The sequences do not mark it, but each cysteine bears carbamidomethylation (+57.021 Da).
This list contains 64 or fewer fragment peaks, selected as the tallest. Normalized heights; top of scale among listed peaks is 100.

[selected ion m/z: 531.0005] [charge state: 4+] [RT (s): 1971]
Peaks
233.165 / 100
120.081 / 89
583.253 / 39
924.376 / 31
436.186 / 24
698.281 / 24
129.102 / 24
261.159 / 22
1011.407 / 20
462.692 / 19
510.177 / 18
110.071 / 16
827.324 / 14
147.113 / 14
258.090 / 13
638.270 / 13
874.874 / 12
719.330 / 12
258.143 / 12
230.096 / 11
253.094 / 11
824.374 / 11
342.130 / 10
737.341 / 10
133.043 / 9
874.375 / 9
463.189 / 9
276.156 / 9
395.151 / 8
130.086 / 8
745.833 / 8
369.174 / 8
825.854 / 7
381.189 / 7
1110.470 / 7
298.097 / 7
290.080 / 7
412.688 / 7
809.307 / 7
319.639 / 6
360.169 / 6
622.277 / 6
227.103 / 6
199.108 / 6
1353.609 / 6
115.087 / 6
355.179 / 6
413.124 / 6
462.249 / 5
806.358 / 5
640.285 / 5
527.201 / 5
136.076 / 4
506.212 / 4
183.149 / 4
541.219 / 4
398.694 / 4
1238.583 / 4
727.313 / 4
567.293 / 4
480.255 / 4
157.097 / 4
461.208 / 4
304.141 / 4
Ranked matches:
- IFIPCHDKVSPEDFCEK (99%)
Modified residues: only the fixed ones
Elemental formula: C94H141N23O29S2
Mass error: +1.0 ppm
Bond coverage: 15 of 16
Order not fixed by the main ion series: I1-F2
Peak labels: H immonium (110.071); F immonium (120.081); y1-H2O (129.102); y1-NH3 (130.086); C(cam) immonium (133.043); y1 (147.113); int. PE-CO (199.108); int. PE (227.103); int. PC-CO (230.096); a2 (233.165); int. HD (253.094); int. PC (258.090); y2-H2O (258.143); b2 (261.159); y2 (276.156); int. CE (290.080); int. CH (298.097); int. PED (342.130); int. HDK (381.189); int. PCH (395.151); int. CHD (413.124); y3 (436.186); y7^2+ (462.692); int. HDKV (480.255); y8^2+ (506.212); int. PCHD (510.177); int. CHDK (541.219); y4 (583.253); int. PCHDK (638.270); y5 (698.281); int. PCHDKV (737.341); y12^2+ (745.833); y6-H2O (809.307); y13^2+ (825.854); y6 (827.324); y14^2+ (874.375); y14^2+ isotope (874.874); y7 (924.376); y8 (1011.407); y9 (1110.470); y10 (1238.583); y11 (1353.609)

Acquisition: Fragmentation | HCD. The sample consists of synthetic peptides.